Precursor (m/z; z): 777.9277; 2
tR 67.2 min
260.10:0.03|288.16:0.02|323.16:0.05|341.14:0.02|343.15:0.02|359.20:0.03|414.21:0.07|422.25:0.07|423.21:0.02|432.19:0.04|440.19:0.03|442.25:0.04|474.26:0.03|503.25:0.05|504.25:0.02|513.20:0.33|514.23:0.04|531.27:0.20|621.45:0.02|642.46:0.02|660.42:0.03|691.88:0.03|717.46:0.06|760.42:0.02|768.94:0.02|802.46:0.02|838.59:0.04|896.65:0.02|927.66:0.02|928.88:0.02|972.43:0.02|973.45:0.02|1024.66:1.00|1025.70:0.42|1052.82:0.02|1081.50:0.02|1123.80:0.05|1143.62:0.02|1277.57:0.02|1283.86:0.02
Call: ATVC[+57.0215]VPPLGSVWLR
Conf.: 0.99
Runners-up: n/a
Modifications: carbamidomethylation on C4
Mass error: +1.3 ppm
Share of listed intensity explained: 80%
Bonds covered: 8 of 13
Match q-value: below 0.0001
Observed mass: 1553.841 Da
Residues whose order the peaks leave open: A1-T2, P6-L8, S10-V11, L13-R14
Annotated peaks:
  288.16 y2
  414.21 b4-H2O
  432.19 b4
  474.26 y3
  503.25 a5
  513.20 b5-H2O or y9²⁺
  531.27 b5
  660.42 y5
  691.88 y12²⁺
  717.46 y6
  768.94 precursor-H2O²⁺
  838.59 b8
  1024.66 y9
  1025.70 y9 iso1
  1123.80 y10
  1283.86 y11

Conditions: Sample organism: Cutibacterium granulosum DSM 20700. Protease used: trypsin. The instrument was Orbitrap Fusion Lumos, and the fragmentation method was CID. Expect fragment mass errors of up to 0.5 m/z.